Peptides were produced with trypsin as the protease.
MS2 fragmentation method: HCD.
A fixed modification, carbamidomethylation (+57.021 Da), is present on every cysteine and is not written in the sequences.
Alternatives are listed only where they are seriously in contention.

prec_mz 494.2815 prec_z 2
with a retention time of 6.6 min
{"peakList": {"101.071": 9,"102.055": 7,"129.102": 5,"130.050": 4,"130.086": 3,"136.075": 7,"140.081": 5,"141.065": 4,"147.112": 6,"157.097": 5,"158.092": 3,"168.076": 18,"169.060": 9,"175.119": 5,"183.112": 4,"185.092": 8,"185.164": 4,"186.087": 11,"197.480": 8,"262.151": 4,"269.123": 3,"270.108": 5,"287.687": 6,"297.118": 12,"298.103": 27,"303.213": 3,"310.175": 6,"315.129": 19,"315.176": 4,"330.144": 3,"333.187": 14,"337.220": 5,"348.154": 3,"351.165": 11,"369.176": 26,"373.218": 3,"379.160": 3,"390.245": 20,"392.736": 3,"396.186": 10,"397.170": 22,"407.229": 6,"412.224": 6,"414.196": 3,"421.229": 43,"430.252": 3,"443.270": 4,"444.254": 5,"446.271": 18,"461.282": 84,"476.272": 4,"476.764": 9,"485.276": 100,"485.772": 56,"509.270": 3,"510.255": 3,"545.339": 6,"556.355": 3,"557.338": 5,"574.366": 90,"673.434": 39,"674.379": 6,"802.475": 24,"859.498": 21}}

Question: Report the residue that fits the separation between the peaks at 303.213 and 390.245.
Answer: The interval measures 87.032 and matches serine (S), residue mass 87.032.

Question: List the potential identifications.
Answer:
  QGEVLASRK (99%)

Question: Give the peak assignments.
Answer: 101.071: a(1), 102.055: Imm-E, 129.102: y(1)-H2O, 130.086: y(1)-NH3, 147.112: y(1), 158.092: a(2), 168.076: b(2)-H2O, 169.060: b(2)-NH3, 186.087: b(2), 287.687: y(5)++, 297.118: b(3)-H2O, 298.103: b(3)-NH3, 303.213: y(2), 315.129: b(3), 315.176: int. ASR, 337.220: y(6)++, 373.218: y(3)-NH3, 390.245: y(3), 392.736: y(7)-H2O++, 396.186: b(4)-H2O, 397.170: b(4)-NH3, 412.224: b(8)-H2O++, 414.196: b(4), 421.229: b(8)++, 430.252: y(8)++, 443.270: y(4)-H2O, 444.254: y(4)-NH3, 461.282: y(4), 485.276: parent-H2O++, 485.772: parent-NH3++, 509.270: b(5)-H2O, 510.255: b(5)-NH3, 556.355: y(5)-H2O, 557.338: y(5)-NH3, 574.366: y(5), 673.434: y(6), 802.475: y(7), 859.498: y(8)